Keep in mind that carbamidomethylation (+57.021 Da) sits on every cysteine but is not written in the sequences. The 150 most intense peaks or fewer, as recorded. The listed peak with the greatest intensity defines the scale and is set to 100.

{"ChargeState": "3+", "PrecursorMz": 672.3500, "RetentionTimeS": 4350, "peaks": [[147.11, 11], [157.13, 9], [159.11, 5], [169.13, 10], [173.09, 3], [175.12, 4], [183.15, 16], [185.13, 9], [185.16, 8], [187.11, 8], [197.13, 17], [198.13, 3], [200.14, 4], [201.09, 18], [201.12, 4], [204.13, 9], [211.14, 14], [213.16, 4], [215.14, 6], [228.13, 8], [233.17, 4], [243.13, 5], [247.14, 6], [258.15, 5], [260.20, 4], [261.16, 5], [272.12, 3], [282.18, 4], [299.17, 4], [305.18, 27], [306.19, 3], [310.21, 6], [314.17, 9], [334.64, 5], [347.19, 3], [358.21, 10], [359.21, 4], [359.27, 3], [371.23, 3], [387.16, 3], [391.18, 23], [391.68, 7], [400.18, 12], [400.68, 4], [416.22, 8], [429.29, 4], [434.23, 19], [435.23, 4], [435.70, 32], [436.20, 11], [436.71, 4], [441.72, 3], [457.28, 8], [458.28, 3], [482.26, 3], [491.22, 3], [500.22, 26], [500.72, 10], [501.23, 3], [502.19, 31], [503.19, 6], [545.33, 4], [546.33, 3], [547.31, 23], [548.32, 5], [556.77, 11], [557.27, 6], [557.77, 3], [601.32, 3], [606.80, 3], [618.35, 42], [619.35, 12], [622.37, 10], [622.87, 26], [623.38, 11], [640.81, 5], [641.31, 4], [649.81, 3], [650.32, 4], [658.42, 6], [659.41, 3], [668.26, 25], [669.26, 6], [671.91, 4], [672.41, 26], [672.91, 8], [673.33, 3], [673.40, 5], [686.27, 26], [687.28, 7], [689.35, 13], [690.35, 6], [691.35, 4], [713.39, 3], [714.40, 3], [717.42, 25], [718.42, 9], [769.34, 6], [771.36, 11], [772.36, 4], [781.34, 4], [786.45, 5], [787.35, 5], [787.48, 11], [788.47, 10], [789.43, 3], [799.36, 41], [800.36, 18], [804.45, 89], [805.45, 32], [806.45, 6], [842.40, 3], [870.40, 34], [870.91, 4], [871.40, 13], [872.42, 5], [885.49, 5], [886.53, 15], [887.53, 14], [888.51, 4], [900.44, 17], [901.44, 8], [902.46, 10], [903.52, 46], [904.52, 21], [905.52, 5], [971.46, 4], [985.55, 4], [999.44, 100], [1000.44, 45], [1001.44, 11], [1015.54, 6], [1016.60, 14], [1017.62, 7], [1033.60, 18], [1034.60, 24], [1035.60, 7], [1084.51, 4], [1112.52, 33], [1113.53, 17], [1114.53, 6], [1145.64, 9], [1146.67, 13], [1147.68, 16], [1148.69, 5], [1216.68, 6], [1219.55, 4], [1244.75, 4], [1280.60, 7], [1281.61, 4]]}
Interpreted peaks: y1 at 147.11, y2 at 204.13, y3 at 305.18, y4 at 434.23, y5 at 547.31, y6 at 618.35, y7 at 717.42, y8 at 804.45, y9 at 903.52, y10 at 1016.60, y11 at 1145.64, y12 at 1216.68, b3 at 387.16, b4 at 502.19, b6 at 686.27, b7 at 799.36, b7^2 at 400.18, b8 at 870.40, b8^2 at 435.70, b9 at 999.44, b9^2 at 500.22, b10 at 1112.52, b10^2 at 556.77, b12^2 at 649.81, y2-NH3 at 187.11, y4-H2O at 416.22, y6-NH3 at 601.32, b6-H2O at 668.26, b6-H2O^2 at 334.64, b7-H2O at 781.34, b7-H2O^2 at 391.18, b9-H2O^2 at 491.22, b12-H2O at 1280.60, b12-H2O^2 at 640.81, a7 at 771.36, a8 at 842.40, a9 at 971.46, a10 at 1084.51, int LA-CO at 157.13, int AE-CO at 173.09, int LA at 185.13, int LV-CO at 185.16, int AE at 201.09, int SL at 201.12, int LV at 213.16, int EL-CO at 215.14, int EL at 243.13, int SVA at 258.15, int LAE at 314.17, int SVAL at 371.23, y3 iso1 at 306.19, b7-H2O^2 iso1 at 391.68, b7^2 iso1 at 400.68, y4 iso1 at 435.23, b8^2 iso1 at 436.20, b8^2 iso2 at 436.71, b9^2 iso1 at 500.72, b9^2 iso2 at 501.23, b4 iso1 at 503.19, y5 iso1 at 548.32, b10^2 iso1 at 557.27, b10^2 iso2 at 557.77, y6 iso1 at 619.35, b12-H2O^2 iso1 at 641.31, b12^2 iso1 at 650.32, b6-H2O iso1 at 669.26, b6 iso1 at 687.28, y7 iso1 at 718.42, a7 iso1 at 772.36, b7 iso1 at 800.36, y8 iso1 at 805.45, y8 iso2 at 806.45, b8 iso1 at 871.40, b8 iso2 at 872.42, y9 iso1 at 904.52, y9 iso2 at 905.52, b9 iso1 at 1000.44, b9 iso2 at 1001.44, b10 iso1 at 1113.53, b10 iso2 at 1114.53, b12-H2O iso1 at 1281.61
Best hit: RDDDPSLAELVSVALETGK [near certain, 99%]
Chemical formula: C85H143N23O33; Bonds covered: 15 of 18; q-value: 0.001; From protein: PTS system mannose-specific EIIAB component (manX, A0A6L9JS20); Protein positions: 105-123; Taxon: Photorhabdus laumondii; Specificity: one end was not made by the enzyme; Order not fixed by the main ion series: R1-D3, P5-S6

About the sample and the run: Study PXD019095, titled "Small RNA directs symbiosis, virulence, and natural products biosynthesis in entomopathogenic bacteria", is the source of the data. The sample material stems from Photorhabdus laumondii. Digestion was done with trypsin. Data were collected on Q Exactive.